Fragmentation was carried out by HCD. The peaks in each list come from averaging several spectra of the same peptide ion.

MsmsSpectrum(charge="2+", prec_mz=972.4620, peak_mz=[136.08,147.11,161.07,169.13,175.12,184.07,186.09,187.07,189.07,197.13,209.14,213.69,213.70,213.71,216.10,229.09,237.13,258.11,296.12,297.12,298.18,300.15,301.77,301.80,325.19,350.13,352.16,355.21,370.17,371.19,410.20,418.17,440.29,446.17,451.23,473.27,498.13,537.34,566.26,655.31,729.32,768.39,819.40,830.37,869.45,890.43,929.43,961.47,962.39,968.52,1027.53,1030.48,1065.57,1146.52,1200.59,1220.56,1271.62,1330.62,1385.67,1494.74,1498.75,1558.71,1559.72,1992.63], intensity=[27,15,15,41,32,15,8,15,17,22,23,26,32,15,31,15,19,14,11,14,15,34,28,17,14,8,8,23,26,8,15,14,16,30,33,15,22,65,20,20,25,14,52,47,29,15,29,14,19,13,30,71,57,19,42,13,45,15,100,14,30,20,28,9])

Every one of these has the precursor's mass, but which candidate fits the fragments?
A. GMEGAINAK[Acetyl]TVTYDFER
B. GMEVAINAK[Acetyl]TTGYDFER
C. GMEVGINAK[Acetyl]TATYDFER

The peptide is GMEGAINAK[Acetyl]TVTYDFER (A).

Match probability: 99%
Explained peaks: imm. Y (136.08), a2 (161.07), y1 (175.12), b2 (189.07), EGA internal (258.11), EGAI internal (371.19), a5 (418.17), b5 (446.17), y3 (451.23), y4 (566.26), y5 (729.32), y6 (830.37), y7 (929.43), y8 (1030.48), y9 (1200.59), y10 (1271.62), y11 (1385.67), y12 (1498.75)